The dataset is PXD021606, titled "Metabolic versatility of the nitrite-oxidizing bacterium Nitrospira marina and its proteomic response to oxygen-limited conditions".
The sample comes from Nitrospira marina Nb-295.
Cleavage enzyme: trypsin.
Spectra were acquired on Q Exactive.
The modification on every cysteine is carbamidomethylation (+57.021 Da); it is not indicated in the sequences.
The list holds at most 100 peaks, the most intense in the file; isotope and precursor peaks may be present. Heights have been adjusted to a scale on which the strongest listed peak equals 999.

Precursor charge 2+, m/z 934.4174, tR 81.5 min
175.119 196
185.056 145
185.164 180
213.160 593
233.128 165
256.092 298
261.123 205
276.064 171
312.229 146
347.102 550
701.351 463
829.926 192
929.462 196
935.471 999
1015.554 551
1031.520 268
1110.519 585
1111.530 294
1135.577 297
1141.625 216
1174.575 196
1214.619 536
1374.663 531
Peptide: DCAFCALTLDHQNFR, 99%
Mods: only the fixed ones; Formula: C79H118N24O25S2; Intensity explained: 33%; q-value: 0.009
Identified fragments: b_3 347.102 | y_10 1214.619 | y_11 1374.663 | y_5 701.351 | y_7 929.462 | y_1 175.119 | b_2 276.064